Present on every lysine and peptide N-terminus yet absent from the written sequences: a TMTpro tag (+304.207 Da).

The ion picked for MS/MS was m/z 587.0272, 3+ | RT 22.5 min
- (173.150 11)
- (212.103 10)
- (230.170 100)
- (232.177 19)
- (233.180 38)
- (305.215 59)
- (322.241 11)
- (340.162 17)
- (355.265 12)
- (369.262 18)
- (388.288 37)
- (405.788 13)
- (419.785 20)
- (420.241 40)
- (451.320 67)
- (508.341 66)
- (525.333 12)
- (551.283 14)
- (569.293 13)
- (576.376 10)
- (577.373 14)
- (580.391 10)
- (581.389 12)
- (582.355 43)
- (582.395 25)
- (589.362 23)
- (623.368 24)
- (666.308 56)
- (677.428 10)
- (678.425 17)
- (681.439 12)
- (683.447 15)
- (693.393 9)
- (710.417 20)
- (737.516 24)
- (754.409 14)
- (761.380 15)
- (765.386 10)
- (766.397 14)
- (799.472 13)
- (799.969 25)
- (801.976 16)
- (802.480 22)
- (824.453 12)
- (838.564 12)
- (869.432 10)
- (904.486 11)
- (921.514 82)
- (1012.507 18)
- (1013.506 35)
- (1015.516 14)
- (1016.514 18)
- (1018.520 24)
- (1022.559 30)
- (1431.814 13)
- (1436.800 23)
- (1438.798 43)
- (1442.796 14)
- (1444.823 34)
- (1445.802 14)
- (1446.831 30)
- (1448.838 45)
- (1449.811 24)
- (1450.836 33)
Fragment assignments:
305.215  tag ion
340.162  int. PNQ
369.262  b1^2+
419.785  b2^2+
451.320  y1
525.333  b4^2+
582.355  y2
589.362  b5^2+
693.393  y3-17
710.417  y3
737.516  b1
824.453  y4
838.564  b2
904.486  y5-17
921.514  y5
1022.559  y6
Best hit: KTPNQMK
Confidence: 99%
Formula: C59[13C]21H138N14[15N]6O20S; Calculated mass: 1758.0644 Da; Precursor mass error: -2.6 ppm; Share of listed intensity explained: 29%; Bonds covered: 6 of 6; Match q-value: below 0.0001; Species: Homo sapiens

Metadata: In terms of species, the sample is from Homo sapiens. The sample: strain: LNCaP; material: nuclear lysate. Digest: trypsin. Peptides were fragmented with HCD and the spectra were recorded on Orbitrap Exploris 480.